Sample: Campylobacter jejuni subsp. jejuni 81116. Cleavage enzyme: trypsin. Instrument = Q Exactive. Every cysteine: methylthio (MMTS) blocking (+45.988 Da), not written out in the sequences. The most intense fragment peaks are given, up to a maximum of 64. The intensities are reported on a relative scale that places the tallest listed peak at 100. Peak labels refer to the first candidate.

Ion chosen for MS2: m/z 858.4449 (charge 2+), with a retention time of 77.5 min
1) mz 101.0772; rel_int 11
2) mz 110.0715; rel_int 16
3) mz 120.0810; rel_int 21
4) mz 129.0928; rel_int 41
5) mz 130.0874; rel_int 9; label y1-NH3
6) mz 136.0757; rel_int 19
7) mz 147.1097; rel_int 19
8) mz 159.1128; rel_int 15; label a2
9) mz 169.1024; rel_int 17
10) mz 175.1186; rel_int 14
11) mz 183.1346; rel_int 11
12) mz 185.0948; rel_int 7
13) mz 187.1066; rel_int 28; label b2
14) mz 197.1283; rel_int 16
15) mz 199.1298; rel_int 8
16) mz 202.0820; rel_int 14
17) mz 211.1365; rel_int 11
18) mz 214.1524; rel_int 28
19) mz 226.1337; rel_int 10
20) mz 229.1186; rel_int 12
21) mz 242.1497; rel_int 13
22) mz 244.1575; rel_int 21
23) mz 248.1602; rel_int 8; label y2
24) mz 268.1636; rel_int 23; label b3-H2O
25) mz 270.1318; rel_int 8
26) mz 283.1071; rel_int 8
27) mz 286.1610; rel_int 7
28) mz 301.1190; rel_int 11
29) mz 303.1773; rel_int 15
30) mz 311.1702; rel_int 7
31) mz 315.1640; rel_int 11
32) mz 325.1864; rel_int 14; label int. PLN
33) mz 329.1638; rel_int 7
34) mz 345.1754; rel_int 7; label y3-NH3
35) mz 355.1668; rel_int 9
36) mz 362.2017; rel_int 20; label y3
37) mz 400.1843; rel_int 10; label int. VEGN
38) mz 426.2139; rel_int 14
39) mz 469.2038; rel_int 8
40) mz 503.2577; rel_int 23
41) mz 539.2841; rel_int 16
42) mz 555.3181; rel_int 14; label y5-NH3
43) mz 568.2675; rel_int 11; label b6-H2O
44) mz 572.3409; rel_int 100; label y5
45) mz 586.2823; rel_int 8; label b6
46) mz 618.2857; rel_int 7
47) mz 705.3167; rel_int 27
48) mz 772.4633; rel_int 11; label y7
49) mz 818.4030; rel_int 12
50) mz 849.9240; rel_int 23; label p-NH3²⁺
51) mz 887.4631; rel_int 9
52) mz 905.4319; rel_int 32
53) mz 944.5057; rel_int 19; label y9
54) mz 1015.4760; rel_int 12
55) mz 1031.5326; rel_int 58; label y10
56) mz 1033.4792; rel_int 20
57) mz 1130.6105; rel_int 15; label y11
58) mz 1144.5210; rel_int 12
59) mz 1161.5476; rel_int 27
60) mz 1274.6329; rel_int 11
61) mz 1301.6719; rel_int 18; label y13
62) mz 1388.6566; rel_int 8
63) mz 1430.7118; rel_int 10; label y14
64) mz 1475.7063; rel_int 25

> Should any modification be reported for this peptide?
Negative.

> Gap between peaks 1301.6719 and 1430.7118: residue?
Measured gap 129.0399 versus residue mass 129.0426: a match to glutamate (E).

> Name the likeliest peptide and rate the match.
VSVEGNVSGDSLPLNTK
ID confidence: very high, 99%
Likely interfering peptide: QISNLQQSISDAEQR [z=2] - y1 175.1186; b2 242.1497; y2 303.1773; y4 503.2577; y5 618.2857; y6 705.3167; y7 818.4030; y8 905.4319; y10 1161.5476; y11 1274.6329; y13 1475.7063